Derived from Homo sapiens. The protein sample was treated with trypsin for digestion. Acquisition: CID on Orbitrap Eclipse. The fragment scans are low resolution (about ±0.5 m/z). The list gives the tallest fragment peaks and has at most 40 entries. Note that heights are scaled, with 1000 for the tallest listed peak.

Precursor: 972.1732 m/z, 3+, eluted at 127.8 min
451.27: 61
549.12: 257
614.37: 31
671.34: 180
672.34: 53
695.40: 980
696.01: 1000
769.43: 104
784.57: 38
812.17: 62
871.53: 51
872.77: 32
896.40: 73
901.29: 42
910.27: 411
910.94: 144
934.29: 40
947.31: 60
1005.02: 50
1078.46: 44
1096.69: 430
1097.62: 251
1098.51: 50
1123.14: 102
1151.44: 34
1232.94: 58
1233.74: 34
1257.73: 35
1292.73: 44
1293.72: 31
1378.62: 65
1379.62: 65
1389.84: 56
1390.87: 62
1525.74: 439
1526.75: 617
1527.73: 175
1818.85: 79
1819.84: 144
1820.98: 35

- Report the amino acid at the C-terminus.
  Lysine (K).

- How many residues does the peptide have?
  The peptide has 23 residues.

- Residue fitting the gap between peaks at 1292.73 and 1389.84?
  The gap is 97.11, which matches proline (P), residue mass 97.05.

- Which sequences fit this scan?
  C(cam)LQSGTLFRDEAFPPVPQSLGYK(tmtpro)
Estimated confidence: high, 99%

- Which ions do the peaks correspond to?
  451.27 y1, 549.12 y7^2+, 614.37 y2, 671.34 y3, 672.34 y3 M+1, 695.40 y10^2+, 769.43 y11^2+, 784.57 y4, 812.17 b14^2+, 871.53 y5, 910.27 b16^2+, 1005.02 y15^2+, 1096.69 y7, 1097.62 y7 M+1, 1292.73 y9, 1293.72 y9 M+1, 1378.62 b12, 1379.62 b12 M+1, 1389.84 y10, 1525.74 b13, 1818.85 b16

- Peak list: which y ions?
  y1, y2, y3, y4, y5, y7, y9, y10, y11 and y15.

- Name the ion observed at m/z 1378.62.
  Assignment for m/z 1378.62: b12, i.e. the first 12 residues (CLQSGTLFRDEA), charge 1+.